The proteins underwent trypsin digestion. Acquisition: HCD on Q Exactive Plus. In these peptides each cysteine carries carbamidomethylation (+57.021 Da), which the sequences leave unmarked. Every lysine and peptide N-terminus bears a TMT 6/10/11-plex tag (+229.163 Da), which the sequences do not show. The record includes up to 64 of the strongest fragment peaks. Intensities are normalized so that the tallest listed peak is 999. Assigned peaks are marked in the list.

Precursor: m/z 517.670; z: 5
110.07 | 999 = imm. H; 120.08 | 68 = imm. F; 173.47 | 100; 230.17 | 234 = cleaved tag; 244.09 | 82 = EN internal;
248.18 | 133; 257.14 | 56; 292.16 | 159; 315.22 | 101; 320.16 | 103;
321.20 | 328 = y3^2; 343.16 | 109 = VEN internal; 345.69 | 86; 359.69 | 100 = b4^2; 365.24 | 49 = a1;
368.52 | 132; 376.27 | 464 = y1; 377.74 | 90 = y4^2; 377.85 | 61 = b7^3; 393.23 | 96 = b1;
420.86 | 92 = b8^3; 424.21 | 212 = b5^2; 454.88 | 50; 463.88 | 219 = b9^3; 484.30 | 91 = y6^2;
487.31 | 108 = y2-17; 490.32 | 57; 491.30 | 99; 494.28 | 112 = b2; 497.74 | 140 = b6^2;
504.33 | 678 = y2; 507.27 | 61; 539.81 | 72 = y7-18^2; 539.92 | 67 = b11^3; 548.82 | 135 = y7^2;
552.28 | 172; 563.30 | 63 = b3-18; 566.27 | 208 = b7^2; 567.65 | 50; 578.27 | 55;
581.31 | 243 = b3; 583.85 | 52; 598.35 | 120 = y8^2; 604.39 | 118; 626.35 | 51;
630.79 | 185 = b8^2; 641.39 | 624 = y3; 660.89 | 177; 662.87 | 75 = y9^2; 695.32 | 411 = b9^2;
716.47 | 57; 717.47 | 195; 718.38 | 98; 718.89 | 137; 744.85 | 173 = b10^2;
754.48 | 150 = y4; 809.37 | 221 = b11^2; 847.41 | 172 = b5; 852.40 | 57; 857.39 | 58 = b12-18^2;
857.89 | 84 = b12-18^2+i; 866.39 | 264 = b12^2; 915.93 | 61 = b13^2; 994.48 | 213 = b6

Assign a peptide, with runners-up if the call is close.
YTSHEFHEEVENVIHQK
Estimated confidence: 0.99

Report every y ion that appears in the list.
y1, y2, y3, y4, y6, y7, y8 and y9.

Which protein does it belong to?
Cytochrome b-c1 complex subunit 2, mitochondrial (CTHT_0007240, G0RYM7, Chaetomium thermophilum), residues 145 to 161.